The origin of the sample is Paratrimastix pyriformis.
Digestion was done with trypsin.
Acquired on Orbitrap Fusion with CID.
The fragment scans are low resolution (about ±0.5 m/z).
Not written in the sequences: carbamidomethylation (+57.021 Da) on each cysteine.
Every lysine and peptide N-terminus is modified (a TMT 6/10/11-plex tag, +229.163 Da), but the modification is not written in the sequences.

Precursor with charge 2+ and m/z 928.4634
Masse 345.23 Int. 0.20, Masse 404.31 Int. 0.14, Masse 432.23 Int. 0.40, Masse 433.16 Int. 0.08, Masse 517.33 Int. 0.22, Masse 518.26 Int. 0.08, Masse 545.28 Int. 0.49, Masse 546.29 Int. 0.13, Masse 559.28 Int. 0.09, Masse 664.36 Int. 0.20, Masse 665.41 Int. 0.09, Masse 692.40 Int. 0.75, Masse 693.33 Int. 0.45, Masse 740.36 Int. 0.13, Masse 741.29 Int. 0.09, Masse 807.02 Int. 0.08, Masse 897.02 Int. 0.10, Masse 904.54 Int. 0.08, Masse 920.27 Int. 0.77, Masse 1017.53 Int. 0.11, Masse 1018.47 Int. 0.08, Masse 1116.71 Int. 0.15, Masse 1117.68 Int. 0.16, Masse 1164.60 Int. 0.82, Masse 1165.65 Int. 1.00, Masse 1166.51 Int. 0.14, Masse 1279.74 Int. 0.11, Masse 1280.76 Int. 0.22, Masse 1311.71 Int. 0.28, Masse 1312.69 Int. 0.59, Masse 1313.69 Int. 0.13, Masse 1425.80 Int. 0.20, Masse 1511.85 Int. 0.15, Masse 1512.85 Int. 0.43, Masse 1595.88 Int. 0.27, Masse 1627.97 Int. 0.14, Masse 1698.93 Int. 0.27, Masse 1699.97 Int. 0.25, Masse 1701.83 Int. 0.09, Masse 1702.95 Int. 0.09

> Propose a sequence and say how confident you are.
DSIFPNNVYWESR, confident, 99%

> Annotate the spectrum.
345.23  b1
404.31  a2
432.23  b2
433.16  b2 M+1
517.33  a3
545.28  b3
546.29  b3 M+1
559.28  y4-H2O
664.36  a4
692.40  b4
693.33  b4 M+1
740.36  y5
1017.53  b7
1018.47  b7 M+1
1116.71  b8
1164.60  y9
1279.74  b9
1311.71  y10
1511.85  y12

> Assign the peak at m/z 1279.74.
The peak at m/z 1279.74 comes from b9, that is, the first 9 residues (DSIFPNNVY), charge 1+.

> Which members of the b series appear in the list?
b1, b2, b3, b4, b7, b8 and b9.